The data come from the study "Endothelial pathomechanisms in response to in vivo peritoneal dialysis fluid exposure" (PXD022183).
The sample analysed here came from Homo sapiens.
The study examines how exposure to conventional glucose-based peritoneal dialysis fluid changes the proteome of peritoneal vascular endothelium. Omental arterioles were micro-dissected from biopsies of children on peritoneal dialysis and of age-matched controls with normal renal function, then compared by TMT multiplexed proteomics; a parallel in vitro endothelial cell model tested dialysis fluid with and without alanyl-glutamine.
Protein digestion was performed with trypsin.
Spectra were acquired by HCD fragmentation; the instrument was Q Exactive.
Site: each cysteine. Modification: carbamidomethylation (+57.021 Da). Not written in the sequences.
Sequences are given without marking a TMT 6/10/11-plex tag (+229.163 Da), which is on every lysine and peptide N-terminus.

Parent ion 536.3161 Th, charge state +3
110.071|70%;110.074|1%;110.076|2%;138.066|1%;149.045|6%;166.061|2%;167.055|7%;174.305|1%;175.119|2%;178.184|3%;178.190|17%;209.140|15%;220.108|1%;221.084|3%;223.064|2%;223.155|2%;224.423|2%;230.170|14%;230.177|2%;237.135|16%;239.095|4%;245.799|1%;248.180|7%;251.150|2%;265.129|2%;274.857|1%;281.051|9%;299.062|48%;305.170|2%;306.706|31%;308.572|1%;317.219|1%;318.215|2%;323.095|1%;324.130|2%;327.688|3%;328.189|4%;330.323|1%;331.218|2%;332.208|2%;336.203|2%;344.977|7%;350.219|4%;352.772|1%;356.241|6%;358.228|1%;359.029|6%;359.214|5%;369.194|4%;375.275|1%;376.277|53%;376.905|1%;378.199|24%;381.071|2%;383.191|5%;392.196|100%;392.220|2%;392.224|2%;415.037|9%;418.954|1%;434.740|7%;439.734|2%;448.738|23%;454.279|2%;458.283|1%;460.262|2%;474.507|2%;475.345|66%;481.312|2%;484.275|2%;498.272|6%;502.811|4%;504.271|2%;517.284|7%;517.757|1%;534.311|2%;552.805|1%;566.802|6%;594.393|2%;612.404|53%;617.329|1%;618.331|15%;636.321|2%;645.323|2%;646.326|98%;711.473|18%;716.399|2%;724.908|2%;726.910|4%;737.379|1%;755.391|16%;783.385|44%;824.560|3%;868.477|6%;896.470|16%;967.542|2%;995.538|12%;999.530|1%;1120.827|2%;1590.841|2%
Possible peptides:
  ETGEHLVHVK (99%)
Mods: only the fixed ones; Molecular formula: C66[13C]8H121N17[15N]2O20; Explained intensity: 75%; Bond coverage: 9 of 9; From protein: Filamin-A (FLNA, P21333); Position in protein: 2015-2024; Organism: Homo sapiens
Marked peaks: b5(2+) 392.196, b4 646.326, imm. H 110.071, y2 475.345, y1 376.277, y3 612.404, b5 783.385, y3(2+) 306.706, b6(2+) 448.738, y4 711.473, b6 896.470, a5 755.391, VH internal 237.135, a4 618.331, VH-28 internal 209.140, whole tag 230.170, b7 995.538, b3 517.284, b8(2+) 566.802, a6 868.477, y4(2+) 356.241, b7(2+) 498.272, b1 359.214, b5-18(2+) 383.191, HLV internal 350.219, y5 824.560, y6(2+) 481.312, HL internal 251.150, b2 460.262, HL-28 internal 223.155, a7 967.542, y3-18 594.393, GEH internal 324.130, VHV internal 336.203, b6-18(2+) 439.734, a1 331.218